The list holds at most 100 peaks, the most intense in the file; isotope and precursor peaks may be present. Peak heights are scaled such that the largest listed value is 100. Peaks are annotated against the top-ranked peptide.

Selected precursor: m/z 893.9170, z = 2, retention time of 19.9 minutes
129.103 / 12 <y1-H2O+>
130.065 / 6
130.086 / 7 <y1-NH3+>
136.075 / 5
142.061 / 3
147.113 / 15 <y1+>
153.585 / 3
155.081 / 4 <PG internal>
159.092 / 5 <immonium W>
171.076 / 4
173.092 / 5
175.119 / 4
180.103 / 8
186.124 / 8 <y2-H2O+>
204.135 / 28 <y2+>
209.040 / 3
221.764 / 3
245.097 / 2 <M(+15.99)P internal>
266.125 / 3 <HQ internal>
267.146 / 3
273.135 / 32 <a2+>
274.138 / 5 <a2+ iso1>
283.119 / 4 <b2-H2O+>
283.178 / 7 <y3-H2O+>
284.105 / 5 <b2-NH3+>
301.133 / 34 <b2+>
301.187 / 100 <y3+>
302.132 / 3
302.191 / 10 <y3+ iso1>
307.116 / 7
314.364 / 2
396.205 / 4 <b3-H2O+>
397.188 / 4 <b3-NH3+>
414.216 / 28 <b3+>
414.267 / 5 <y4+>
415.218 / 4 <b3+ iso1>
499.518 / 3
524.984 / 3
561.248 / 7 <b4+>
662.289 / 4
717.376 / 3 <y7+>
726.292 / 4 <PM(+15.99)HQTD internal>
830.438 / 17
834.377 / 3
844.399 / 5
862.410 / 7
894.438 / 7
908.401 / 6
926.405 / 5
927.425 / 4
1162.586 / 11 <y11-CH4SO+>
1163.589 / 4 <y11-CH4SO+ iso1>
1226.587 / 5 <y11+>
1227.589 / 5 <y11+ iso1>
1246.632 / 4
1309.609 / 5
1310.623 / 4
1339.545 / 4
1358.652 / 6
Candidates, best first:
#1 NWLM(+15.99)PM(+15.99)HQTDSLPGK (prob. 99%)
Modifications: oxidation on M4 and oxidation on M6
Error: +0.9 ppm
Explained intensity: 72%
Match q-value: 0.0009
Order not fixed by the main ion series: N1-W2, P5-Q8, T9-S11

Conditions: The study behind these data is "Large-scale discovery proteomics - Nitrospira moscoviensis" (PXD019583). The sample originates from Nitrospira moscoviensis. The protease here was trypsin. The instrument in this experiment was Q Exactive.